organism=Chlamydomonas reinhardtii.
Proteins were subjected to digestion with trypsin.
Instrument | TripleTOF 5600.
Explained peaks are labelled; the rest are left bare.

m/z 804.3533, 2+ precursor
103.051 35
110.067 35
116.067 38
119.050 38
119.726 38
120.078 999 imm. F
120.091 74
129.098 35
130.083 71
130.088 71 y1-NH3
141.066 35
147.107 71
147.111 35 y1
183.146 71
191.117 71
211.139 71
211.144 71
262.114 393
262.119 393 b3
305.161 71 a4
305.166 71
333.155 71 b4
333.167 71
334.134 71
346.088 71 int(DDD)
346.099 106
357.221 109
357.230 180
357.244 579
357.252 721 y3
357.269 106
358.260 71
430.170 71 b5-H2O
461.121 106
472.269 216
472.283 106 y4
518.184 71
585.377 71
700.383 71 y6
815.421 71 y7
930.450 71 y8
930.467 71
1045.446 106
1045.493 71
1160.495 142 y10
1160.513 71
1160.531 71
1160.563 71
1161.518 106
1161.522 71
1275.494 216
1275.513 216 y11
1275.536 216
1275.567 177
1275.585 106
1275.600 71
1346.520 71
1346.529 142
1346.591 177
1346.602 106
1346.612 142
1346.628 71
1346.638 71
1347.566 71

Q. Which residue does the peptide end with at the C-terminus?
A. That is lysine (K).

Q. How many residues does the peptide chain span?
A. Its length is 15 residues.

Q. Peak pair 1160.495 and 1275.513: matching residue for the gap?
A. The residue mass of aspartate (D) is 115.027, which matches the gap of 115.018.

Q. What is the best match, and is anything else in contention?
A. GGFADDDDDDIDPIK
ID confidence: 0.99
Other possibilities: n/a